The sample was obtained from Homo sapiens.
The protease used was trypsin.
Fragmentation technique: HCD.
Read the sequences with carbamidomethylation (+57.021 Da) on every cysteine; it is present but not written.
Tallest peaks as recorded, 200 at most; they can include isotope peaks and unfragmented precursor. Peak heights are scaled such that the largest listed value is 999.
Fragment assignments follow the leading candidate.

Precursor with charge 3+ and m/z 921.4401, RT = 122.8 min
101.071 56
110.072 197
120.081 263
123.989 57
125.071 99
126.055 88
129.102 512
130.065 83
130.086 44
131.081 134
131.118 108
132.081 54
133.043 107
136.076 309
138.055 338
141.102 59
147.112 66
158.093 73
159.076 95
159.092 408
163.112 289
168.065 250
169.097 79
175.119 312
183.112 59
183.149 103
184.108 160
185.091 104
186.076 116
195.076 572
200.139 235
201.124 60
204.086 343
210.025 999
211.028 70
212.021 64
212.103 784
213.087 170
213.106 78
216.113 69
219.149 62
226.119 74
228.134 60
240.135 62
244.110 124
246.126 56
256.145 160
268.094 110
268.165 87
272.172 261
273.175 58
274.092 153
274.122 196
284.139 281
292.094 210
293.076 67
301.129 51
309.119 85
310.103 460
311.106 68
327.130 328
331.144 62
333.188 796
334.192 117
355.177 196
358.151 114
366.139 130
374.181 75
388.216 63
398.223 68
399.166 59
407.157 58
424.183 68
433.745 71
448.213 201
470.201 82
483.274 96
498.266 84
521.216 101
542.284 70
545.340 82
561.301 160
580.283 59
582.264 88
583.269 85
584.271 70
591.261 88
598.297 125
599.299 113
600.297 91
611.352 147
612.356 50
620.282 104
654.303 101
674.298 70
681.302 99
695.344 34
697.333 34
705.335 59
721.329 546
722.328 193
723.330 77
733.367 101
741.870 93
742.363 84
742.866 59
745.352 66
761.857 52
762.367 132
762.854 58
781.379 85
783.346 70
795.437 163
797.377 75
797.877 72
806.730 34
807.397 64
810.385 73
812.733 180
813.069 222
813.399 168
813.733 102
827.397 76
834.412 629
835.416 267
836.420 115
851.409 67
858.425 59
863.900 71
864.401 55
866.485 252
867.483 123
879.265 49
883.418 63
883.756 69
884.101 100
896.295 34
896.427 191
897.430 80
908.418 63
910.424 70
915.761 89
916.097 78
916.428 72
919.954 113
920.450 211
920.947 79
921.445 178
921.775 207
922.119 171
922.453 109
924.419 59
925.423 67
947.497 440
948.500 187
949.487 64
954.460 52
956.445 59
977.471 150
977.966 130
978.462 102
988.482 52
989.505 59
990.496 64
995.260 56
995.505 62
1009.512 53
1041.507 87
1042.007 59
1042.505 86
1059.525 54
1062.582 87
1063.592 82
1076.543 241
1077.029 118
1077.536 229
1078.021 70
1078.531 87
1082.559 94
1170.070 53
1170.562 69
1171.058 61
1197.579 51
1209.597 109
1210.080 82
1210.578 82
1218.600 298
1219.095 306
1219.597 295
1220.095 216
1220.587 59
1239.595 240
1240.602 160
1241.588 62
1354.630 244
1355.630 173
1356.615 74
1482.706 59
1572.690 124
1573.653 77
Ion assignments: 175.119: y1 +R; 333.188: y3 +GT; 448.213: y4 +D; 561.301: y5 +L; 721.329: y6 +C; 834.412: y7 +L; 947.497: y8 +L; 1076.543: y9 +E; 1239.595: y10 +Y; 1354.630: y11 +D; 1482.706: y12 +K; 741.870: y12(2+); 863.900: y14(2+) +N(deam)E; 977.471: y16(2+) +NL; 1041.507: y17(2+) +K; 1077.029: y18(2+) +A; 1170.070: y19(2+) +W; 1218.600: y20(2+) +P; 812.733: y20(3+); 212.103: b2 +NP; 327.130: b3 +D; 424.183: b4 +P; 681.302: b6 +WA; 762.367: b13(2+); 908.418: b15(2+) +YE; 158.093: y1-NH3; 1059.525: y9-NH3; 797.377: y13-H2O(2+); 1209.597: y20-H2O(2+); 1210.080: y20-NH3(2+); 195.076: b2-NH3; 309.119: b3-H2O; 310.103: b3-NH3; 407.157: b4-NH3; 956.445: b16-NH3(2+); 184.108: a2; 915.761: prec-NH3(3+); 921.445: prec(3+); 131.081: internal-GT-CO; 159.076: internal-GT; 185.091: internal-PD-CO; 200.139: internal-AK; 213.087: internal-PD; 228.134: internal-NL; 246.126: internal-LC-CO; 256.145: internal-PW-CO; 274.122: internal-LC; 284.139: internal-PW; 355.177: internal-PWA; 399.166: internal-DPW; 470.201: internal-DPWA; 483.274: internal-PWAK; 133.043: imm(C(cam)); 136.076: imm(Y); 159.092: imm(W); 213.106: b2+i; 311.106: b3-NH3+i; 334.192: y3+i; 722.328: y6+i; 723.330: y6+2i; 797.877: y13-H2O(2+)+i; 813.069: y20(3+)+i; 813.399: y20(3+)+2i; 813.733: y20(3+)+3i; 835.416: y7+i; 836.420: y7+2i; 864.401: y14(2+)+i; 916.097: prec-NH3(3+)+i; 916.428: prec-NH3(3+)+2i; 921.775: prec(3+)+i; 948.500: y8+i; 977.966: y16(2+)+i; 978.462: y16(2+)+2i; 1042.007: y17(2+)+i; 1042.505: y17(2+)+2i; 1077.536: y18(2+)+i; 1170.562: y19(2+)+i; 1171.058: y19(2+)+2i; 1210.578: y20-NH3(2+)+i; 1219.095: y20(2+)+i; 1219.597: y20(2+)+2i; 1220.095: y20(2+)+3i; 1240.602: y10+i; 1355.630: y11+i
Suggested sequence: NPDPWAKNLN(deam)EKDYELLCLDGTR [90%]; NPDPWAKN(deam)LNEKDYELLCLDGTR [5%]
The site of the modification is ambiguous.
Formula: C120H184N32O41S | Precursor mass error: -1.2 ppm | From protein: Serotransferrin (TF, P02787) | Residues: 565-587 | Precursor neutral mass: 2761.298 Da | Residues the ladder does not order: N1-P2, N8-L9, N10-E11, G21-T22